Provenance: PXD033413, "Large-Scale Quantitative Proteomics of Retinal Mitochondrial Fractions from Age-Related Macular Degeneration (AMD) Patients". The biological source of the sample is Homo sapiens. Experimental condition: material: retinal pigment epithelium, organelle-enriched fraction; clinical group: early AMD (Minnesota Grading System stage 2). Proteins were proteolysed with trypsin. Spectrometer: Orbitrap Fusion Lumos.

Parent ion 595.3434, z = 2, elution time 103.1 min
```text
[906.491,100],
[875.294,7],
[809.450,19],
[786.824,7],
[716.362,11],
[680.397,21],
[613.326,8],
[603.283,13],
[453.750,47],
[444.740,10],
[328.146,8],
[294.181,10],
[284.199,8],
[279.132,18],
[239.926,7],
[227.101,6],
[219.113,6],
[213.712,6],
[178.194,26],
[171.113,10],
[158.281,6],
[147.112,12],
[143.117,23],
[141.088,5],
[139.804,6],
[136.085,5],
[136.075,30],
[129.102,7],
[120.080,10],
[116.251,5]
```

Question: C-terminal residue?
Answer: K (lysine).

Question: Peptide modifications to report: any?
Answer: No, there is none to report.

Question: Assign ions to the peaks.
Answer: y1 +K at 147.112, y2 +F at 294.181, y6 at 680.397, y8 +PE at 906.491, y8^2 at 453.750, b2 +GI at 171.113, b3 +I at 284.199, y1-18 at 129.102, y8-18^2 at 444.740, a2 at 143.117, int PE at 227.101, imm(F) at 120.080

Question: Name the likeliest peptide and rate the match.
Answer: GIIPETATLFK, probability 99%

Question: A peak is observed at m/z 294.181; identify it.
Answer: The annotation at m/z 294.181 is y2, which stands for the last 2 residues (FK), charge 1+.